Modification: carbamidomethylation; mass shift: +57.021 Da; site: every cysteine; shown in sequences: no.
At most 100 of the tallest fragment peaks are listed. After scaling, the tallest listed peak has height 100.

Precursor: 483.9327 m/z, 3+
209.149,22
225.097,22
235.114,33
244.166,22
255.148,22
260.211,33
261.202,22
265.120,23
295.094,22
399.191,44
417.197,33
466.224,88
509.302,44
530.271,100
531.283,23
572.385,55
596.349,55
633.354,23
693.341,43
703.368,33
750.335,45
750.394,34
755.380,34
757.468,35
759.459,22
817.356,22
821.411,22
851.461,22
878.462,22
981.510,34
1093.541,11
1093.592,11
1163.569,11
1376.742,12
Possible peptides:
* MRELYGQSKPLK, 90%
PTMs: none
Chemical formula: C64H108N18O18S
Calculated mass: 1448.7810 Da
Precursor error: -3.2 ppm
Matched intensity: 29%
Bonds covered: 5 of 11
Observed mass: 1448.776 Da
What each peak is: 572.385 (y5); 757.468 (y7); 417.197 (b3); 530.271 (b4); 693.341 (b5); 1093.541 (b9); 399.191 (b3-18)

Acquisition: Species sampled: Oncorhynchus mykiss. Conditions of this sample: material: posterior intestinal mucosa; treatment: Yersinia ruckeri biotype 1 (CSF007-82) bath exposure; time: 3 days post exposure; extract: FASP tryptic digest. Protease: trypsin. Data acquired on TripleTOF 5600.